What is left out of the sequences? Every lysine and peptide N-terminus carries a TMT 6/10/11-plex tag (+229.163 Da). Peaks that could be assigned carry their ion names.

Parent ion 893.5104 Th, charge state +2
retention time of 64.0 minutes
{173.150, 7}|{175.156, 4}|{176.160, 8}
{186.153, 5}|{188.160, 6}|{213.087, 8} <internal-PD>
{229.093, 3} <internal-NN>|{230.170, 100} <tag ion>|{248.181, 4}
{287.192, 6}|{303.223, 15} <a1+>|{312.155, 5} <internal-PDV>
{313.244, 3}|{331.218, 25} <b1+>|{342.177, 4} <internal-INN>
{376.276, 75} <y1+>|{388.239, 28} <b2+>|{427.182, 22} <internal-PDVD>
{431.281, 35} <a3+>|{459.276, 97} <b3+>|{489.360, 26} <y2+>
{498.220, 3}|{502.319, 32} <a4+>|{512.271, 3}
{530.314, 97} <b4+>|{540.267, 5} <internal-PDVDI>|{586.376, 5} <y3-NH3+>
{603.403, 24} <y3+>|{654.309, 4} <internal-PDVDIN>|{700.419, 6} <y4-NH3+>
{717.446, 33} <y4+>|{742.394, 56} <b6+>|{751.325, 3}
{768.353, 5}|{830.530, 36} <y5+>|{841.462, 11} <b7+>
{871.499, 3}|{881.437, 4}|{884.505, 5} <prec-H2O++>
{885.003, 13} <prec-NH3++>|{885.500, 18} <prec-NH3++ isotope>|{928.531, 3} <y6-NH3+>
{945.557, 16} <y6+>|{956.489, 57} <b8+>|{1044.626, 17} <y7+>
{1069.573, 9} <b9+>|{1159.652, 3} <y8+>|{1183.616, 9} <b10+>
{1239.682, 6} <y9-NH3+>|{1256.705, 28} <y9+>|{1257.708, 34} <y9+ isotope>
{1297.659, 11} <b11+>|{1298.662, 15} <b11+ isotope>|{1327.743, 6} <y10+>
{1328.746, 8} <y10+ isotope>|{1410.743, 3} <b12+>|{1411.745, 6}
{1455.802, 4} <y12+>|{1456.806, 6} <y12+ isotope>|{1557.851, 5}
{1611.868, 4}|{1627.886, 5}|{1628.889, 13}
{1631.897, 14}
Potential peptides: {"TGAAPDVDINNIK": 0.99}
Chemical formula: C72[13C]8H134N18[15N]2O25 | Precursor error: +1.4 ppm | Explained intensity: 90% | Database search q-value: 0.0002 | Protein match: transketolase (Tkt, Q9VHN7) | Measured neutral mass: 1785.006 Da

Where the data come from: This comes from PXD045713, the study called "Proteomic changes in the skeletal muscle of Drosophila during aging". The analysed material came from Drosophila melanogaster. Conditions of this sample: run type: fraction series; strain: w1118; material: thorax (skeletal muscle), male; mixed conditions: age 1 week and 8 weeks; fraction: 12. The sample was digested using trypsin. The measurements used Orbitrap Fusion as the mass spectrometer and HCD for fragmentation.